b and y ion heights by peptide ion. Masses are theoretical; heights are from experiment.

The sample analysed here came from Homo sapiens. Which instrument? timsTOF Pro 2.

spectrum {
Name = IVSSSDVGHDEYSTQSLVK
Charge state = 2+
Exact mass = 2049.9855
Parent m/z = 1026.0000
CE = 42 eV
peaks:
446.297 0.551 "y4+"
574.356 0.331 "y5+"
589.283 0.220 "b6+"
688.351 1.000 "b7+"
745.373 0.500 "b8+"
762.436 0.483 "y7+"
882.432 0.398 "b9+"
925.499 0.093 "y8+"
997.458 0.288 "b10+"
1054.542 0.195 "y9+"
1126.501 0.212 "b11+"
1169.568 0.102 "y10+"
1306.627 0.407 "y11+"
}

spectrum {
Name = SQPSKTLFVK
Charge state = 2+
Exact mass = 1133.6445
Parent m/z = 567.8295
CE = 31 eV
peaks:
216.098 0.118 "b2+"
246.181 0.130 "y2+"
393.250 0.058 "y3+"
400.183 0.059 "b4+"
506.334 0.100 "y4+"
528.278 0.044 "b5+"
607.381 0.137 "y5+"
735.476 0.061 "y6+"
742.409 0.064 "b7+"
822.508 0.014 "y7+"
889.478 0.035 "b8+"
919.561 1.000 "y8+"
988.546 0.073 "b9+"
}

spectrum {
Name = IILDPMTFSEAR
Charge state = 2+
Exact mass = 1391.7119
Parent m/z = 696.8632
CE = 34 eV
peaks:
227.175 0.142 "b2+"
340.259 0.065 "b3+"
375.199 0.075 "y3+"
455.286 0.159 "b4+"
462.231 0.129 "y4+"
552.339 0.042 "b5+"
609.299 0.136 "y5+"
683.380 0.096 "b6+"
710.347 0.180 "y6+"
784.427 0.100 "b7+"
841.387 0.212 "y7+"
931.496 0.030 "b8+"
938.440 1.000 "y8+"
1018.528 0.047 "b9+"
1053.467 0.389 "y9+"
1166.551 0.250 "y10+"
1279.635 0.057 "y11+"
}

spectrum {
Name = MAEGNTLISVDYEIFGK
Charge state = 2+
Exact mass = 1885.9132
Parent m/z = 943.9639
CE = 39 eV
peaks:
389.149 1.000 "b4+"
604.240 0.552 "b6+"
717.324 0.196 "b7+"
830.408 0.245 "b8+"
1057.520 0.378 "y9+"
1170.604 0.455 "y10+"
1498.779 0.077 "y13+"
}

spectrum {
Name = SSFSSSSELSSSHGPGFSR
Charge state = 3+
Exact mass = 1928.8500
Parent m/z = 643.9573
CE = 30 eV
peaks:
409.172 0.369 "b4+"
466.241 0.410 "y4+"
620.315 0.344 "y6+"
674.318 1.000 "y13++"
717.834 0.787 "y14++"
757.374 0.361 "y7+"
761.350 0.894 "y15++"
804.866 0.606 "y16++"
878.376 0.443 "b18++"
878.400 0.582 "y17++"
921.916 0.475 "y18++"
931.438 0.090 "y9+"
1131.554 0.205 "y11+"
}

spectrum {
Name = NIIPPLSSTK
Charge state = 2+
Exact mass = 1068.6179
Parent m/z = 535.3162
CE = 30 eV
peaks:
228.134 0.135 "b2+"
341.218 0.126 "b3+"
422.225 0.098 "y4+"
438.271 0.085 "b4+"
535.309 0.151 "y5+"
535.324 0.167 "b5+"
632.361 0.185 "y6+"
729.414 1.000 "y7+"
822.472 0.064 "b8+"
842.498 0.522 "y8+"
955.582 0.085 "y9+"
}

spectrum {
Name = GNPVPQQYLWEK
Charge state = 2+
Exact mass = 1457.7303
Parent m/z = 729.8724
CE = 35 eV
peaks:
269.124 0.168 "b3+"
276.155 0.064 "y2+"
368.193 0.336 "b4+"
462.235 0.122 "y3+"
465.246 0.061 "b5+"
575.319 0.053 "y4+"
593.304 0.116 "b6+"
721.363 0.195 "b7+"
738.382 0.061 "y5+"
866.441 0.136 "y6+"
884.426 0.046 "b8+"
994.499 0.119 "y7+"
997.510 0.051 "b9+"
1091.552 1.000 "y8+"
1190.620 0.059 "y9+"
1287.673 0.026 "y10+"
}

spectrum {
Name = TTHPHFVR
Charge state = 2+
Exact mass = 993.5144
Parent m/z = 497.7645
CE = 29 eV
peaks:
274.187 0.208 "y2+"
340.162 0.278 "b3+"
421.256 0.145 "y3+"
437.214 0.125 "b4+"
558.315 0.227 "y4+"
574.273 0.129 "b5+"
655.367 1.000 "y5+"
721.342 0.239 "b6+"
792.426 0.243 "y6+"
820.410 0.161 "b7+"
893.474 0.212 "y7+"
}

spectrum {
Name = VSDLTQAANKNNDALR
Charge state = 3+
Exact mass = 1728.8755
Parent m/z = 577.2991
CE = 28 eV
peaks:
288.203 0.257 "y2+"
302.135 0.130 "b3+"
359.240 0.279 "y3+"
415.219 0.182 "b4+"
472.749 0.221 "y8++"
474.267 0.117 "y4+"
508.268 0.403 "y9++"
516.266 0.032 "b5+"
543.786 0.305 "y10++"
588.310 0.406 "y5+"
607.815 0.250 "y11++"
628.815 0.185 "b12++"
658.339 0.237 "y12++"
686.329 0.159 "b13++"
702.353 0.211 "y6+"
714.881 0.529 "y13++"
715.362 0.068 "b7+"
772.395 0.529 "y14++"
815.911 1.000 "y15++"
830.448 0.146 "y7+"
900.442 0.123 "b9+"
944.491 0.127 "y8+"
1015.528 0.117 "y9+"
1086.565 0.032 "y10+"
1214.624 0.032 "y11+"
}